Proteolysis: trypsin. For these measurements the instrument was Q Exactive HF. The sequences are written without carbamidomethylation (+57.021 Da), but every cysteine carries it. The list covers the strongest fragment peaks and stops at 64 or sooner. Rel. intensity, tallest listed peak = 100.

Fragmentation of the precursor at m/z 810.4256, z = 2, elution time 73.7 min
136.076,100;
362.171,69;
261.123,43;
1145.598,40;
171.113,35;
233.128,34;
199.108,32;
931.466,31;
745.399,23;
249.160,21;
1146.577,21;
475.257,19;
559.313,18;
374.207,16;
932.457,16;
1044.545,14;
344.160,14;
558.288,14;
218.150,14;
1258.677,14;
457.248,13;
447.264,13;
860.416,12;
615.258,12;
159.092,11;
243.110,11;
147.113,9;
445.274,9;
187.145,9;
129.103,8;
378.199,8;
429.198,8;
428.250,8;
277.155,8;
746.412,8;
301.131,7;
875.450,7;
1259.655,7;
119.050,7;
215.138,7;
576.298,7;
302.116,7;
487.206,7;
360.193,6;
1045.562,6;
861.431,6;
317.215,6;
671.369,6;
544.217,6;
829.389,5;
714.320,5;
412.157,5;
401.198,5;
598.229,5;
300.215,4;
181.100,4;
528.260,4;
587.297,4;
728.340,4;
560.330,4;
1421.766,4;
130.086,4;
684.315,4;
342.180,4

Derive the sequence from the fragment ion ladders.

The precursor at m/z 810.4256 with charge 2+ has a neutral mass of 1618.837 Da.

Beginning at water plus a proton (19.018), read the y ions from the C-terminus:
y1 147.113: +128.095 = K
y2 218.150: +71.037 = A
y3 317.215: +99.065 = V
y4 445.274: +128.059 = Q
y5 559.313: +114.039 = N
y6 745.399: +186.086 = W
y7 860.416: +115.017 = D
y8 931.466: +71.050 = A
y9 1044.545: +113.079 = L/I
y10 1145.598: +101.053 = T
y11 1258.677: +113.079 = L/I
Subtract the last y ion from the whole peptide (MH+): 361.17 = a gap (residues unknown)

In the b series, reading runs from the N-terminus and begins at a proton (1.007):
b2 199.108: +198.101 = a gap consistent with P + T
b3 362.171: +163.063 = Y
b4 475.257: +113.086 = L/I
b5 576.298: +101.041 = T
b? 875.450: +299.152 = a gap consistent with L/I + W

These singly charged ions give only part of the sequence: <gap 198.101>YLTLADWNQVAK. L stands for leucine or isoleucine, which have the same mass.

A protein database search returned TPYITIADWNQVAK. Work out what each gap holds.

TP weighs 198.100, for the gap of 198.101.
Total: 1618.836 Da calculated, 1618.837 Da from the precursor.

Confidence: 99%
Assignments:
- y1-H2O, 129.10
- y1-NH3, 130.09
- Imm-Y, 136.08
- y1, 147.11
- Imm-W, 159.09
- a2, 171.11
- b2-H2O, 181.10
- internal-IT-CO, 187.15
- b2, 199.11
- internal-IT, 215.14
- y2, 218.15
- internal-PY-CO, 233.13
- internal-NQ, 243.11
- internal-YI-CO, 249.16
- internal-PY, 261.12
- internal-YI, 277.16
- internal-WN, 301.13
- internal-DW, 302.12
- y3, 317.22
- b3-H2O, 344.16
- internal-YIT-H2O, 360.19
- b3, 362.17
- internal-PYI, 374.21
- internal-YIT, 378.20
- y4-NH3, 428.25
- y4, 445.27
- b4-H2O, 457.25
- b4, 475.26
- internal-WNQV, 528.26
- internal-DWNQ, 544.22
- b5-H2O, 558.29
- y5, 559.31
- b5, 576.30
- b6-H2O, 671.37
- y6, 745.40
- y7, 860.42
- b8, 875.45
- y8, 931.47
- y9, 1044.55
- y10, 1145.60
- y11, 1258.68
- y12, 1421.77